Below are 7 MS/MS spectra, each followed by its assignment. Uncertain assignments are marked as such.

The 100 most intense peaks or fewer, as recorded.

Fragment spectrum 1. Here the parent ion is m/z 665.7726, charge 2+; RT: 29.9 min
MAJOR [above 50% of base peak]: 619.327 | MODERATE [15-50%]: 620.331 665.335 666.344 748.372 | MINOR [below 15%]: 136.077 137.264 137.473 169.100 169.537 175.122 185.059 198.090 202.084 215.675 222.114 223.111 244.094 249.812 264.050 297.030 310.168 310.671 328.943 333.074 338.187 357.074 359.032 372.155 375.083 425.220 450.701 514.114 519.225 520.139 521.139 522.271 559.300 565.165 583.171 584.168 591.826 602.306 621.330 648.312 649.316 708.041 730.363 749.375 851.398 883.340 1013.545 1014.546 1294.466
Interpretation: [Carbamyl]-Q[Deamidated]SYC[Carbamidomethyl]EPPSYR (0.75); [Carbamyl]-QSYC[Carbamidomethyl]EPPSYR via the M+1 peak (0.20)
Either deamidation, or the instrument picked a heavier isotope.
Labelled peaks (top candidate):
mz,ion
619.327,y5
620.331,y5 isotope
748.372,y6
522.271,y4
730.363,y6-H2O
136.077,immonium Y
175.122,y1
749.375,y6 isotope
310.168,y5++
338.187,y2
621.330,y5 2nd isotope
425.220,y3
310.671,y5++ isotope
602.306,y5-NH3

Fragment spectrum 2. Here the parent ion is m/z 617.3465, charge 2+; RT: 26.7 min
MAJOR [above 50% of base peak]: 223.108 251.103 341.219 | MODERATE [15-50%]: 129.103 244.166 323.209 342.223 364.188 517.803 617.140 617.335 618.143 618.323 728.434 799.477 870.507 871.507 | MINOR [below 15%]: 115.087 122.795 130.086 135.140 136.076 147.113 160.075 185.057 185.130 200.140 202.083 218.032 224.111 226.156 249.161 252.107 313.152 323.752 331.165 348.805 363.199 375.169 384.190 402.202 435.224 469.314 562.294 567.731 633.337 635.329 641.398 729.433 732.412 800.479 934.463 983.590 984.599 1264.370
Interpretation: SYIAASTAKPPK (0.99)
Theoretical neutral mass: 1232.6765 Da
Share of listed intensity explained: 70%
Order not fixed by the main ion series: S1-Y2, T7-A8
Labelled peaks:
mz,ion
223.108,a2
341.219,y3
251.103,b2
870.507,y9
799.477,y8
728.434,y7
364.188,b3
244.166,y2
323.209,y3-H2O
871.507,y9 isotope
342.223,y3 isotope
129.103,y1-H2O
185.130,int. IA
136.076,immonium Y
469.314,y4
252.107,b2 isotope
983.590,y10
984.599,y10 isotope
641.398,y6
435.224,b4
800.479,y8 isotope
729.433,y7 isotope
224.111,a2 isotope
200.140,int. AK
331.165,int. AAST
147.113,y1
226.156,y2-H2O
130.086,y1-NH3

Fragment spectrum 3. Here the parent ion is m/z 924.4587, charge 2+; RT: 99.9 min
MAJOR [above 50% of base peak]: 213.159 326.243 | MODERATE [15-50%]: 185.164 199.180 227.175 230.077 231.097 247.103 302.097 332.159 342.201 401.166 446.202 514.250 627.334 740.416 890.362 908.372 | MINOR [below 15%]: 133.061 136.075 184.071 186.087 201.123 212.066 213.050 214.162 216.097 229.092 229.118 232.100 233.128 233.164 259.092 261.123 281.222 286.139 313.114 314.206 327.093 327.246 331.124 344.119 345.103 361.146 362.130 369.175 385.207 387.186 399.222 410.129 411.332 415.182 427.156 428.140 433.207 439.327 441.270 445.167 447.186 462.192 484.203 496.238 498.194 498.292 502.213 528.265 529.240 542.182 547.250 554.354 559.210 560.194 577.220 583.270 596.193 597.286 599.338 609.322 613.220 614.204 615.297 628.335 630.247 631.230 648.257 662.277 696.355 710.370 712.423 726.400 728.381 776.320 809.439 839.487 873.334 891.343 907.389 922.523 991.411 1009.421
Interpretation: VLLLDGEVTPYAN[Deamidated]TNNN (0.85); VLLLDGEVTPYANTN[Deamidated]NN (0.05)
The peaks do not settle the modification site.
Theoretical neutral mass: 1846.8949 Da
Share of listed intensity explained: 54%
Order not fixed by the main ion series: V1-L2, G6-E7, P10-Y11
Labelled peaks (top candidate):
mz,ion
213.159,b2
326.243,b3
185.164,a2
247.103,y2
230.077,y2-NH3
908.372,y8
332.159,int. PYA
302.097,int. DGE
890.362,y8-H2O
740.416,b7
342.201,int. LLD
401.166,int. DGEV
286.139,int. LDG
133.061,y1
229.092,y2-H2O
415.182,int. LDGE
445.167,y4-NH3
891.343,y8-NH3
344.119,y3-NH3
361.146,y3
559.210,y5-H2O
630.247,y6-H2O
648.257,y6
554.354,b5
577.220,y5
1009.421,y9
560.194,y5-NH3
327.246,b3 isotope
439.327,b4
387.186,int. GEVT
433.207,int. TPYA
214.162,b2 isotope
447.186,int. PYAN[Deamidated]
631.230,y6-NH3
839.487,b8
922.523,b9-H2O
662.277,int. PYAN[Deamidated]TN
399.222,int. LLDG
991.411,y9-H2O
712.423,a7
313.114,int. N[Deamidated]TN-H2O
136.075,immonium Y
331.124,int. N[Deamidated]TN
462.192,y4
411.332,a4

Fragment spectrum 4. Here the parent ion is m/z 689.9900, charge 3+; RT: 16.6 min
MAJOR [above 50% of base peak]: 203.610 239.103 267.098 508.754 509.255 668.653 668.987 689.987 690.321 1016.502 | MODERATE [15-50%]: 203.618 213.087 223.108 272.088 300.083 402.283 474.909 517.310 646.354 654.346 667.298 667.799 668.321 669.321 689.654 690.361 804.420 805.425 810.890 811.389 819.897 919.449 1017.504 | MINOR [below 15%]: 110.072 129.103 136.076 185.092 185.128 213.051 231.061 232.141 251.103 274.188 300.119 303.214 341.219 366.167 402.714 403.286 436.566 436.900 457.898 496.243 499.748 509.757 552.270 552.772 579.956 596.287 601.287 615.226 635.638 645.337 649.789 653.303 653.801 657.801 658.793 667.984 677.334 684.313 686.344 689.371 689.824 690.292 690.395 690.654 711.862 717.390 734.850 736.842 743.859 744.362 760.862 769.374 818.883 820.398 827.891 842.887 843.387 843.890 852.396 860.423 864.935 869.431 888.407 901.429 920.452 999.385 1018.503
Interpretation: [Acetyl]-VVYAKC[Carbamidomethyl]DSSPDSAEDVRK (0.90)
Theoretical neutral mass: 2066.9579 Da
Share of listed intensity explained: 29%
Order not fixed by the main ion series: V1-C6, D7-S8, R17-K18
Labelled peaks:
mz,ion
508.754,y9++
509.255,y9++ isotope
1016.502,y9
402.283,y3
1017.504,y9 isotope
804.420,y7
646.354,y5
805.425,y7 isotope
517.310,y4
919.449,y8
300.119,int. SPD
920.452,y8 isotope
136.076,immonium Y
717.390,y6
403.286,y3 isotope
552.270,y10++
615.226,int. PDSAED
552.772,y10++ isotope
303.214,y2
509.757,y9++ 2nd isotope
1018.503,y9 2nd isotope
402.714,y7++
684.313,p-NH3+++
653.801,y12++ isotope
653.303,y12++
499.748,y9-H2O++
129.103,y1-H2O

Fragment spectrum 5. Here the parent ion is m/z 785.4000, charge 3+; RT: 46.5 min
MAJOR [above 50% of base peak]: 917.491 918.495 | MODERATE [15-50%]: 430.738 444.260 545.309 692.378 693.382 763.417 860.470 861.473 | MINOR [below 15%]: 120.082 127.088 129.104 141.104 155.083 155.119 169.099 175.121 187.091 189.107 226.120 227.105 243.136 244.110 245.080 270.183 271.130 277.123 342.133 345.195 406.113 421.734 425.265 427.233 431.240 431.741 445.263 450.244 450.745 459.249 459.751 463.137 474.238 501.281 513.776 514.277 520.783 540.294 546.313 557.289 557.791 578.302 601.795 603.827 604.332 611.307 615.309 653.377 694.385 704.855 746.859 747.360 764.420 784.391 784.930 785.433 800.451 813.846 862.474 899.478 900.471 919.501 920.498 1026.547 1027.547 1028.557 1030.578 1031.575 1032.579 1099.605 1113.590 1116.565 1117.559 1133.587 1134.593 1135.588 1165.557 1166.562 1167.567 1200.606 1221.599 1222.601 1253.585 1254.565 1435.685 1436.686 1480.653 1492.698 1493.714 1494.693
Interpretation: GESLLYMLEKC[Carbamidomethyl]LGPAFTPATR (0.90)
Theoretical neutral mass: 2353.1810 Da
Share of listed intensity explained: 71%
Order not fixed by the main ion series: G1-C11, P18-T20
Labelled peaks:
mz,ion
917.491,y9
918.495,y9 isotope
860.470,y8
444.260,y4
692.378,y6
545.309,y5
430.738,y8++
861.473,y8 isotope
763.417,y7
693.382,y6 isotope
431.240,y8++ isotope
919.501,y9 2nd isotope
459.249,y9++
1030.578,y10
546.313,y5 isotope
445.263,y4 isotope
459.751,y9++ isotope
764.420,y7 isotope
175.121,y1
1031.575,y10 isotope
155.083,int. GP
226.120,int. GPA
862.474,y8 2nd isotope
169.099,int. PA
427.233,y4-NH3
450.244,y9-H2O++
431.741,y8++ 2nd isotope
694.385,y6 2nd isotope
127.088,int. GP-CO
243.136,int. LE
120.082,immonium F
450.745,y9-H2O++ isotope
141.104,int. PA-CO
900.471,y9-NH3
899.478,y9-H2O
1032.579,y10 2nd isotope
421.734,y8-H2O++
920.498,y9 3rd isotope

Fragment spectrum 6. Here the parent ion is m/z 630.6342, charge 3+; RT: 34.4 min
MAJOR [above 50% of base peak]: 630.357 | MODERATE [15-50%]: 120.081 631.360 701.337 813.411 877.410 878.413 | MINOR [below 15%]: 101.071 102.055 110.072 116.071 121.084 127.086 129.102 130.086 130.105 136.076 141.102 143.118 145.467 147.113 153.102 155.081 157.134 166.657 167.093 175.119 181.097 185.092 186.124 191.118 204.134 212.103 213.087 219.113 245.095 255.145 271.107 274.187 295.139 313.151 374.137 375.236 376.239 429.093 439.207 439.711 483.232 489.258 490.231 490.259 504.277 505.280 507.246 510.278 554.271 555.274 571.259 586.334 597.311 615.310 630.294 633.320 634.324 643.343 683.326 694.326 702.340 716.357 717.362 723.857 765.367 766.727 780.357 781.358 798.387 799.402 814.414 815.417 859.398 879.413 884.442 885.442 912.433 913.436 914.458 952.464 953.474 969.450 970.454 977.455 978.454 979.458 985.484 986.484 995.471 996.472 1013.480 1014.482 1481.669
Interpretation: FANRPDPNTPM[Oxidation]EETVR (0.99)
Theoretical neutral mass: 1888.8738 Da
Share of listed intensity explained: 60%
Order not fixed by the main ion series: F1-A2, N3-R4, P5-D6
Labelled peaks:
mz,ion
877.410,y7
120.081,immonium F
701.337,b6
878.413,y7 isotope
813.411,y7-CH4SO
912.433,b8
702.340,b6 isotope
1013.480,b9
633.320,y5
191.118,a2
814.414,y7-CH4SO isotope
913.436,b8 isotope
1014.482,b9 isotope
780.357,y6
995.471,b9-H2O
504.277,y4
489.258,b4
219.113,b2
985.484,a9
175.119,y1
716.357,y6-CH4SO
212.103,int. PN
978.454,y8
375.236,y3
781.358,y6 isotope
245.095,int. PM[Oxidation]
879.413,y7 2nd isotope
634.324,y5 isotope
996.472,b9-H2O isotope
483.232,int. NRPD
986.484,a9 isotope
439.207,y7++
213.087,int. PD
979.458,y8 isotope
313.151,int. PNT
798.387,b7
615.310,y5-H2O
815.417,y7-CH4SO 2nd isotope
121.084,immonium F isotope
102.055,immonium E
717.362,y6-CH4SO isotope
914.458,y8-CH4SO
490.259,b4 isotope
859.398,y7-H2O
884.442,a8
295.139,int. PNT-H2O
505.280,y4 isotope
185.092,int. PD-CO
374.137,int. PM[Oxidation]E
439.711,y7++ isotope
885.442,a8 isotope
376.239,y3 isotope
683.326,b6-H2O
507.246,b9++
274.187,y2

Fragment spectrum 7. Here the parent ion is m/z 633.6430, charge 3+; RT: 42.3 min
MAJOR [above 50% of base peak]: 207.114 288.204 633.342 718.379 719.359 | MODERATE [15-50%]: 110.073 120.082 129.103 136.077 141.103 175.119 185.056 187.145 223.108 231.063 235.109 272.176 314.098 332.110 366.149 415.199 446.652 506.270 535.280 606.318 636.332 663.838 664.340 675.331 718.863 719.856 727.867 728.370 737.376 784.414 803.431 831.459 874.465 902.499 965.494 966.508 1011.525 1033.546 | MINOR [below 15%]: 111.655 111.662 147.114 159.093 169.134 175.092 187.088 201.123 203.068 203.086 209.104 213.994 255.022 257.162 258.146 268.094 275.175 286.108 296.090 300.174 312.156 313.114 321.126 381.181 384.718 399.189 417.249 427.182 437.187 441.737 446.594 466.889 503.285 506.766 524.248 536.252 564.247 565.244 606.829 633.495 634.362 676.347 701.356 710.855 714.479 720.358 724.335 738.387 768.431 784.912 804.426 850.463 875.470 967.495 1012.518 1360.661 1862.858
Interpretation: DDTIQDSLHAKEEELR (0.99)
Theoretical neutral mass: 1897.9017 Da
Share of listed intensity explained: 44%
Order not fixed by the main ion series: S7-L8
Labelled peaks:
mz,ion
719.359,y12-NH3++
288.204,y2
719.856,y12-NH3++ isotope
874.465,y7
718.863,y12-H2O++
314.098,b3-H2O
663.838,y11++
727.867,y12++
332.110,b3
231.063,b2
506.270,y8++
803.431,y6
664.340,y11++ isotope
606.318,y10++
175.119,y1
728.370,y12++ isotope
1011.525,y8
675.331,y5
110.073,immonium H
784.414,y13++
203.068,a2
784.912,y13++ isotope
720.358,y12-NH3++ 2nd isotope
875.470,y7 isotope
417.249,y3
209.104,int. HA
201.123,int. SL
258.146,int. KE
427.182,b4-H2O

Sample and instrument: Taxonomy: Homo sapiens. Ions fragmented via HCD.